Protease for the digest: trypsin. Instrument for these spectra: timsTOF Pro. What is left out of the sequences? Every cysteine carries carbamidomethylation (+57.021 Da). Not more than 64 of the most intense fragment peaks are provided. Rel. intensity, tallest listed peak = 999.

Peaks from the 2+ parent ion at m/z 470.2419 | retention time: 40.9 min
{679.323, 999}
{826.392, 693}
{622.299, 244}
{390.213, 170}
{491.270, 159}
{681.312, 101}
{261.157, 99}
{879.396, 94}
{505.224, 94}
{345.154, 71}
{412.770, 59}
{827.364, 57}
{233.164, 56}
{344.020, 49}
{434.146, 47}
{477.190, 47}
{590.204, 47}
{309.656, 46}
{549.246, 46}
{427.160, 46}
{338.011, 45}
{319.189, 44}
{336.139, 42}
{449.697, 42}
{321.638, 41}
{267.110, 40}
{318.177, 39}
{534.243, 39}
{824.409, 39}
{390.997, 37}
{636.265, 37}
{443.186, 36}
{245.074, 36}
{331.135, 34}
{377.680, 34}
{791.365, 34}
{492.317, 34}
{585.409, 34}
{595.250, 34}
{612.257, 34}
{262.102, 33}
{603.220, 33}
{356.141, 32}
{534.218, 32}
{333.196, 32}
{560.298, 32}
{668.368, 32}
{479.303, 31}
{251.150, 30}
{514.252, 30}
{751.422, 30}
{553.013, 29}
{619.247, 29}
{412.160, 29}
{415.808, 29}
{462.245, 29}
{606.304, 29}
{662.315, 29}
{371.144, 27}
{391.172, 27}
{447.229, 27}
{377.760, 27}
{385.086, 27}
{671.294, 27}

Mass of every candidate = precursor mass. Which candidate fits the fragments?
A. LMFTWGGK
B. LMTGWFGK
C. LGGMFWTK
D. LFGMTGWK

Candidate D. For the b and y ions, the match counts are 4 for A, 1 for B, 1 for C and 8 for D.

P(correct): 99%
Ion assignments: y2 = 333.196, y3 = 390.213, y4 = 491.270, y5 = 622.299, y6 = 679.323, y7 = 826.392, b2 = 261.157, b3 = 318.177, a2 = 233.164, internal FGM = 336.139, internal TGW = 345.154